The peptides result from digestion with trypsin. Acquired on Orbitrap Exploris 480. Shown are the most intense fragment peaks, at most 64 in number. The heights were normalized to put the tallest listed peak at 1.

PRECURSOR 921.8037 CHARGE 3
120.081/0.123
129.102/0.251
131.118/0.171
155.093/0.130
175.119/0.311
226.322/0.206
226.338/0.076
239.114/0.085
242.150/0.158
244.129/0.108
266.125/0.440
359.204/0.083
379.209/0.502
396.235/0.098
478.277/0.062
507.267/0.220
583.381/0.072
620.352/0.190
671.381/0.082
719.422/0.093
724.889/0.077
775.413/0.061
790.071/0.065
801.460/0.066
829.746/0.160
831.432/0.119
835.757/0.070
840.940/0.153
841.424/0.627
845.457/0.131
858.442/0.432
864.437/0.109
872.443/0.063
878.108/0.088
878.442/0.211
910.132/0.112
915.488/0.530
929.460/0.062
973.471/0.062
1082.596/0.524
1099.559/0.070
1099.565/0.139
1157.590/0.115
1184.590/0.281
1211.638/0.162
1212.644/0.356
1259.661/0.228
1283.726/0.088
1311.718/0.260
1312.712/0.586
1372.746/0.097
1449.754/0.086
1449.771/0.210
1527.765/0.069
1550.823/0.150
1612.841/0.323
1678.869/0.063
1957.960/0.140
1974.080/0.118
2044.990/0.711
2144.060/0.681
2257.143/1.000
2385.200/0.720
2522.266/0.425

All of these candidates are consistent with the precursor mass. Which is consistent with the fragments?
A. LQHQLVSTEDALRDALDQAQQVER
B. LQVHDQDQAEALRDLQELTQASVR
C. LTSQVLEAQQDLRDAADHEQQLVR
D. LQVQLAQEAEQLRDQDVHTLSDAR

Option A, LQHQLVSTEDALRDALDQAQQVER. How many b and y ions does each candidate match? 17 for A, 5 for B, 2 for C and 3 for D.

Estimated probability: 0.99
Matched peaks:
ion	m/z
y1	175.12
b2	242.15
QH internal	266.13
b3	379.21
HQLV internal	478.28
b4	507.27
b5	620.35
b6	719.42
y7-NH3	841.42
y7	858.44
y15++	864.44
y8	973.47
y10	1157.59
y21-NH3++	1184.59
y14	1612.84
y17	1957.96
y18	2044.99
y19	2144.06
y20	2257.14
y21	2385.20
y22	2522.27
Another precursor seems to contribute: LDLERETIELVHTEPTNVAQLPSR (3+), giving y3 359.20, y6 671.38, y10 1082.60, b9 1099.57, y11 1211.64, b10 1212.64, b11 1311.72, y13 1449.75, b14 1678.87